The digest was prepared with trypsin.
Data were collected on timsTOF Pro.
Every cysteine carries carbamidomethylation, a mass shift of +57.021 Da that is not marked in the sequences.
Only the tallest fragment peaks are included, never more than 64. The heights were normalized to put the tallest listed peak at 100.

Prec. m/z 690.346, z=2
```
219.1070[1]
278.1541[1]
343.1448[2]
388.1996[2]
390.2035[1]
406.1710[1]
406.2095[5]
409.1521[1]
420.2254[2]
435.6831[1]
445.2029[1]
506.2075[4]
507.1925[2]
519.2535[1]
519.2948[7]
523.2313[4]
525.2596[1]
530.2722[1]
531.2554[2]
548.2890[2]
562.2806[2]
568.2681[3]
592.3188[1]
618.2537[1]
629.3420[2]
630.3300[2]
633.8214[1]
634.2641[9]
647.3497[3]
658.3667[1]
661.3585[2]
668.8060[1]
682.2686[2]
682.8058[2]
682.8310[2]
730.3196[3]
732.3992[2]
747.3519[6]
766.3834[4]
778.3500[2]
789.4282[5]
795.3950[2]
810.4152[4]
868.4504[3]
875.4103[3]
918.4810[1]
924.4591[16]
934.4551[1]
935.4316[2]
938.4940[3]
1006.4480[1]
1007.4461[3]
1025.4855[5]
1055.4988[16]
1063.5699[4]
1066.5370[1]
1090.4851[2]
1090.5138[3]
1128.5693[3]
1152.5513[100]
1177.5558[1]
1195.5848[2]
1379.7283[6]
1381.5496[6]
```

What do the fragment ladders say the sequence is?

Precursor at m/z 690.346 and 2+, hence neutral mass 1378.677 Da.

From a start of water plus a proton (19.018), the y ions read from the C-terminal end:
y2 278.1541: +259.1363 = possibly K + M
y3 406.2095: +128.0554 = Q
y4 519.2948: +113.0853 = L/I
y5 647.3497: +128.0549 = Q
y6 810.4152: +163.0655 = Y
y7 924.4591: +114.0439 = N
y8 1055.4988: +131.0397 = M
y9 1152.5513: +97.0525 = P
From the last y ion up to MH+: 227.13 = possibly A + R, or L/I + N, or Q + V

That gives {227.13}PMNYQLQ{259.1363}; these steps do not settle the rest. L stands for leucine or isoleucine, which have the same mass.

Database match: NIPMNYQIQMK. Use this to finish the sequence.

NI accounts for the 227.13 gap (calc. 227.127).
MK accounts for the 259.1363 gap (calc. 259.135).
Total: 1378.674 Da calculated, 1378.677 Da from the precursor.

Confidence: confident
Assigned peaks:
* 278.1541 = y2
* 406.2095 = y3
* 519.2948 = y4
* 647.3497 = y5
* 810.4152 = y6
* 924.4591 = y7
* 1055.4988 = y8
* 1152.5513 = y9
* 388.1996 = y3-H2O
* 630.3300 = y5-NH3
* 568.2681 = y9-NH3++
* 343.1448 = int PMN
* 406.1710 = int NYQ
* 409.1521 = int MNY
* 506.2075 = int PMNY
* 519.2535 = int NYQI
* 634.2641 = int PMNYQ
* 747.3519 = int PMNYQI